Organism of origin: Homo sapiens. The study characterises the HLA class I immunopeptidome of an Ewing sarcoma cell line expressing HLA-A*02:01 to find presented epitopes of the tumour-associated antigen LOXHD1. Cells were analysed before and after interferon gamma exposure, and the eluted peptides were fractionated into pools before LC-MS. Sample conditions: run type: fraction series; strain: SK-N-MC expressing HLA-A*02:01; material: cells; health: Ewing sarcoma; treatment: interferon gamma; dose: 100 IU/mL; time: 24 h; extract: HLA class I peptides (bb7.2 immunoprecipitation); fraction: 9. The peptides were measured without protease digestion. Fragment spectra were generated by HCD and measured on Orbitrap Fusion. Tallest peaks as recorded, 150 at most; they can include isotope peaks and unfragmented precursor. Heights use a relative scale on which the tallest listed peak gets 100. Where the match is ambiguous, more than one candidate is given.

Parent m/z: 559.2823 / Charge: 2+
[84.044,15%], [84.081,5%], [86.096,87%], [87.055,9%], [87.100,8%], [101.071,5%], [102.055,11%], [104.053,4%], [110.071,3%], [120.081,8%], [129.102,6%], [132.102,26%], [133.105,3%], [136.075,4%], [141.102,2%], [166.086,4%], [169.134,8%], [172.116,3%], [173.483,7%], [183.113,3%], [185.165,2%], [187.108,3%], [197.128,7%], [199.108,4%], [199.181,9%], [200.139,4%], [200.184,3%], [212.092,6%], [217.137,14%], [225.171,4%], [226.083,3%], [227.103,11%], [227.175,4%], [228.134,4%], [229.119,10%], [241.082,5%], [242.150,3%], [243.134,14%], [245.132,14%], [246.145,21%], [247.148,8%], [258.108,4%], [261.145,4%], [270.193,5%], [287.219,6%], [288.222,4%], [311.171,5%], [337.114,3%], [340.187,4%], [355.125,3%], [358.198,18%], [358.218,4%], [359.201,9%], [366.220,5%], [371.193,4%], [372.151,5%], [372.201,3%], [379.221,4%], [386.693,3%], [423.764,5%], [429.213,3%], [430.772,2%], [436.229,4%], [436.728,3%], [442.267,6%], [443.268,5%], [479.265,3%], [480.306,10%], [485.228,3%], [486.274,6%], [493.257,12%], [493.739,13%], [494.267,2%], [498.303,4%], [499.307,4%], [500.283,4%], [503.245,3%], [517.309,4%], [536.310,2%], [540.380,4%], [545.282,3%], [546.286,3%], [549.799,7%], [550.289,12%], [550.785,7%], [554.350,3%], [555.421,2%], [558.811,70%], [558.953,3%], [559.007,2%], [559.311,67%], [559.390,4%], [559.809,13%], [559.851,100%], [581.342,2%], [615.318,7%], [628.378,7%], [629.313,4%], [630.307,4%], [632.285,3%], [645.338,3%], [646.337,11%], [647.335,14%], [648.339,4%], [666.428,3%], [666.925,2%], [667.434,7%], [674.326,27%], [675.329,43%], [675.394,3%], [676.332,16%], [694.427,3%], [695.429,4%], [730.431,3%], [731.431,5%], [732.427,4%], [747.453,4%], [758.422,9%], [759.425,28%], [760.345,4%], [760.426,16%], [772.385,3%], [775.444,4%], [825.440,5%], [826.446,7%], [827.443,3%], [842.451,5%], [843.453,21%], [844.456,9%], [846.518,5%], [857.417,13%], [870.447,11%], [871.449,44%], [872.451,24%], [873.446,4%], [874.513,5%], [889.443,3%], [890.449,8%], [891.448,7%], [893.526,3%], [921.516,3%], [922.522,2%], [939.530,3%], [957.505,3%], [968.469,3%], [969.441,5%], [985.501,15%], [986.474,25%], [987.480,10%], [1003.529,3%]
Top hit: MLIQENQEL [secure, 99%]
Chemical formula: C47H80N12O17S | Calculated mass: 1116.5485 Da | Error: +1.4 ppm | Matched intensity: 20% | Backbone bonds with an ion: 6 of 8 | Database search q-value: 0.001 | Source protein: Pre-mRNA-splicing regulator WTAP (WTAP, Q15007) | Position in protein: 163-171 | Residues the ladder does not order: M1-L2, N6-Q7
Peak assignments: 84.044 -> imm E-H2O, 86.096 -> imm L/I, 87.055 -> imm N, 87.100 -> imm L/I isotope, 101.071 -> imm Q, 102.055 -> imm E, 104.053 -> imm M, 132.102 -> y1+, 133.105 -> y1+ isotope, 217.137 -> a2+, 243.134 -> y2-H2O+, 245.132 -> b2+, 261.145 -> y2+, 358.218 -> b3+, 371.193 -> y3-H2O+, 372.151 -> internal QEN, 486.274 -> b4+, 503.245 -> y4+, 615.318 -> b5+, 632.285 -> y5+, 760.345 -> y6+, 857.417 -> b7+, 969.441 -> b8-NH3+
Probable co-eluting peptide: ILDRM[+15.9949]LPEL [z=2] - 227.175 -> b2+, 358.198 -> y3+, 498.303 -> b4+, 645.338 -> b5+, 758.422 -> b6+, 889.443 -> y7+